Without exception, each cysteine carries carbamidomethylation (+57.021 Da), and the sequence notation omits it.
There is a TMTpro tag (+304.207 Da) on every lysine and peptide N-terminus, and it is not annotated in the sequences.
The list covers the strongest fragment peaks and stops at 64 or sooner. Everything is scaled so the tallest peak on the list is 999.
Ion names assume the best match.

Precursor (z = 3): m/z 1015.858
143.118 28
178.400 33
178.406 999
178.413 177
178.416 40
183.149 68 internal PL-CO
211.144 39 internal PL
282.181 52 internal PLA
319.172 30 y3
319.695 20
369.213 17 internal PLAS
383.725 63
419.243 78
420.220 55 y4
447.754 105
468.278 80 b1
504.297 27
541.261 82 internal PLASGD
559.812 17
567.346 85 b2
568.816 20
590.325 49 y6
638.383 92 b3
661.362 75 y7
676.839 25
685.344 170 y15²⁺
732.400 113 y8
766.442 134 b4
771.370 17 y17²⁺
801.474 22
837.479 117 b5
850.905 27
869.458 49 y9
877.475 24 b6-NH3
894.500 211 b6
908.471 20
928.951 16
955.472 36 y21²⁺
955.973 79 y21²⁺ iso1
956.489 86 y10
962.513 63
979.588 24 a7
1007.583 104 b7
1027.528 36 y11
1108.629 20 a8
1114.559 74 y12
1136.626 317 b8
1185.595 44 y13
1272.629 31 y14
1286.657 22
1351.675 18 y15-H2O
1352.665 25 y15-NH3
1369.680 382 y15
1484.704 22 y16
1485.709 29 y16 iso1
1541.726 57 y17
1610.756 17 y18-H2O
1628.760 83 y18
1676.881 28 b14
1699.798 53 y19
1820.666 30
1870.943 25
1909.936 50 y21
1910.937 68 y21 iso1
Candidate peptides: {"YVAQAGLEPLASGDPSASASHAAGITGSR": "99%"}
Modifications: only the fixed ones
Molecular formula: C124[13C]7H210N36[15N]2O45
Bond coverage: 24 of 28
From protein: Ubiquitin carboxyl-terminal hydrolase 19 (USP19, O94966)
Location: 47-75
Taxon: Homo sapiens
Neutral mass: 3044.552 Da
Residues the ladder does not order: P9-L10, G24-I25, G27-R29

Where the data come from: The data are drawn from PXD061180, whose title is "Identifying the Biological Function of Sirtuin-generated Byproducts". The specimen is from Homo sapiens. Sample conditions: strain: HCT116; material: cell lysate; extract: soluble fraction after 48-58 °C heat gradient; multiplexed treatments: water control, O-acetyl-ADP-ribose, ADP-ribose, nicotinamide, NAD, AMP (1 mM each). The digesting enzyme was trypsin. Fragment spectra were generated by HCD and measured on Orbitrap Fusion Lumos.